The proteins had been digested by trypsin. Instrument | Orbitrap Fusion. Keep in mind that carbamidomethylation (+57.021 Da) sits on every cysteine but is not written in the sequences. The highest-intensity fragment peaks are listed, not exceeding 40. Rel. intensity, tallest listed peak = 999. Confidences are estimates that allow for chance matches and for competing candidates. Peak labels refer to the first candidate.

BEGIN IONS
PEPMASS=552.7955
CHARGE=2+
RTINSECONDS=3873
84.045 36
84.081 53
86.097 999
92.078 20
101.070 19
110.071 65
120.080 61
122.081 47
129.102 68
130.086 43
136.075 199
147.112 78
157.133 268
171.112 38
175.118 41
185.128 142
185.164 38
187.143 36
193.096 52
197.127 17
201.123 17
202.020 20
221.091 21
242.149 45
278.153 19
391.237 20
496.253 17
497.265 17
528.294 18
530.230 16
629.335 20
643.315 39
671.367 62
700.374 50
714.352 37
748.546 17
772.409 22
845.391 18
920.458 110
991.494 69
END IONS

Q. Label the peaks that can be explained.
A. 86.10 -> imm. L/I; 157.13 -> a2+; 185.13 -> b2+; 920.46 -> y8+; 147.11 -> y1+; 991.49 -> y9+; 129.10 -> y1-H2O+; 110.07 -> imm. H; 120.08 -> imm. F; 84.08 -> imm. K-NH3; 242.15 -> b3+; 130.09 -> y1-NH3+; 714.35 -> b7+; 629.34 -> y5+; 391.24 -> y3+; 278.15 -> y2+; 528.29 -> y4+; 496.25 -> y9++

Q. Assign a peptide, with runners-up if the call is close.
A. IAGFSTHLMK - 99%

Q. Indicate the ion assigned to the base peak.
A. Assignment for m/z 86.097: imm. L/I, i.e. the immonium ion of leucine or isoleucine.

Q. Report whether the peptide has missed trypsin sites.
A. None present.